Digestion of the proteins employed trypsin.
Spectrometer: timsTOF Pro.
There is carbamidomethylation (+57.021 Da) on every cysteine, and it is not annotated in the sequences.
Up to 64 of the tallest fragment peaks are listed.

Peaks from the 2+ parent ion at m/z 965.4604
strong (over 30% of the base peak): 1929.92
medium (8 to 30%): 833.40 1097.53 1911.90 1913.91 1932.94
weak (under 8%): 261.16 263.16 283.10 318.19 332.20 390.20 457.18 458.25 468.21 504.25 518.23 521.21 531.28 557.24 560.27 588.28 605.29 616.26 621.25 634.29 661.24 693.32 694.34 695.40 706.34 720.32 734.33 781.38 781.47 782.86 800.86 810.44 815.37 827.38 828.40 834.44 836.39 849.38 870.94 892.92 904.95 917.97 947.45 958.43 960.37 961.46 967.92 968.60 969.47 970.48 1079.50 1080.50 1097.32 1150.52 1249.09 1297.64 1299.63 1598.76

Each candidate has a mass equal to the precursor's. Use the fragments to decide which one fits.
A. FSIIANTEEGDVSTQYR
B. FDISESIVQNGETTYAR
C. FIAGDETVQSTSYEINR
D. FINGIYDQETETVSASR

Candidate C, FIAGDETVQSTSYEINR. The b and y ion matches total 0 for A, 0 for B, 13 for C and 3 for D.

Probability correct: 99%
Fragment annotation: {"b2": 261.16, "b3": 332.20, "b5": 504.25, "y4": 531.28, "y5": 694.34, "a7": 706.34, "b7": 734.33, "y6": 781.38, "b8": 833.40, "b9": 961.46, "y8": 969.47, "y8 13C": 970.48, "y9-H2O": 1079.50, "y9-NH3": 1080.50, "y9": 1097.53, "y11": 1297.64, "y14": 1598.76, "prec": 1929.92}